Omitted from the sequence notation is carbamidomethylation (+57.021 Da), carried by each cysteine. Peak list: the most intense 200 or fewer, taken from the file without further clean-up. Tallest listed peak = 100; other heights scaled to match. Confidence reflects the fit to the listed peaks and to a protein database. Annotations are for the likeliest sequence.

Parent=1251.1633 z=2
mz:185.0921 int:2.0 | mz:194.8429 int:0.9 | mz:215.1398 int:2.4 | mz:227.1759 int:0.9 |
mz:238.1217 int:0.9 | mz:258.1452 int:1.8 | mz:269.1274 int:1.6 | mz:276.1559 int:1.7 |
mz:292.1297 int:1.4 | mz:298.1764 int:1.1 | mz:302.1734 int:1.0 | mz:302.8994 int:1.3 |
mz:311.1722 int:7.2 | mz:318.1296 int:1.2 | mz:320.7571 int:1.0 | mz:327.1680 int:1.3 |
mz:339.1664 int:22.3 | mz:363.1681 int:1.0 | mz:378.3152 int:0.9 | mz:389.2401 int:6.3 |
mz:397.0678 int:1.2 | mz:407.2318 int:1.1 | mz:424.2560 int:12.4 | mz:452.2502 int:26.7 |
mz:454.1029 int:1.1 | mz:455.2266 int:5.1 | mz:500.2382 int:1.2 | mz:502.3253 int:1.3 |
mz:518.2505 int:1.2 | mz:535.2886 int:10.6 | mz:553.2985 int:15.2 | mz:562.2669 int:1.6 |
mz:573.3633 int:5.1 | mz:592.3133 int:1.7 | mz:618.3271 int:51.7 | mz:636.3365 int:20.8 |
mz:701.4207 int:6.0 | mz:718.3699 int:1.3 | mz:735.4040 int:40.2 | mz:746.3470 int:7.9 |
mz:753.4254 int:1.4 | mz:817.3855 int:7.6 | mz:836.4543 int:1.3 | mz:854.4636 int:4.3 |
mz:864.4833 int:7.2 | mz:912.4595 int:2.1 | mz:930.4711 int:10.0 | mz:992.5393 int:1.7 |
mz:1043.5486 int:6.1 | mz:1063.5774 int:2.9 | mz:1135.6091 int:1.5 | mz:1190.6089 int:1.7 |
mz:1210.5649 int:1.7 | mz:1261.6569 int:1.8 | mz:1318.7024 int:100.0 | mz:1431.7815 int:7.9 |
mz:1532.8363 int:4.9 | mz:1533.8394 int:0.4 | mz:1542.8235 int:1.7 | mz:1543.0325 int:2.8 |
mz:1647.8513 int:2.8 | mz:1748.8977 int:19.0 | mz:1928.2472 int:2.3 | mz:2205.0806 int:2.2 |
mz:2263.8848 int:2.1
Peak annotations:
276.1559,y2 +EK
389.2401,y3 +L
502.3253,y4 +I
573.3633,y5 +A
701.4207,y6 +Q
864.4833,y7 +Y
992.5393,y8 +Q
1063.5774,y9 +A
1318.7024,y12 +PSA
1431.7815,y13 +L
1532.8363,y14 +T
1647.8513,y15 +D
1748.8977,y16 +T
339.1664,b3 +(-17.03)-QNI
452.2502,b4 +L
553.2985,b5 +T
854.4636,b8 +TVT
258.1452,y2-H2O
535.2886,b5-H2O
636.3365,b6-H2O
735.4040,b7-H2O
836.4543,b8-H2O
311.1722,a3
424.2560,a4
185.0921,int. PS
215.1398,int. LT
227.1759,int. IL
292.1297,int. QY
298.1764,int. LPS
302.1734,int. TTV
318.1296,int. TDT
327.1680,int. PSAA
363.1681,int. AQY
455.2266,int. PSAAQ
1533.8394,y14 13C
Proposed peptide: (-17.03)-QNILTTVTDTLPSAAQYQAILEK
How sure: confident, 99%
Competing matches: none
Mods: cyclisation to pyroglutamate on the N-terminus; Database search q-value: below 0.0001; Neutral mass: 2500.312 Da; Residues the ladder does not order: Q1-I3, T6-V7, P12-A14, E22-K23

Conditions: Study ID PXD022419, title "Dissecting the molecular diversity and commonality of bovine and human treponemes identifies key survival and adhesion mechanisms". Sample details: organism: Treponema phagedenis; material: cell pellet. The peptides result from digestion with trypsin. Source instrument: Q Exactive.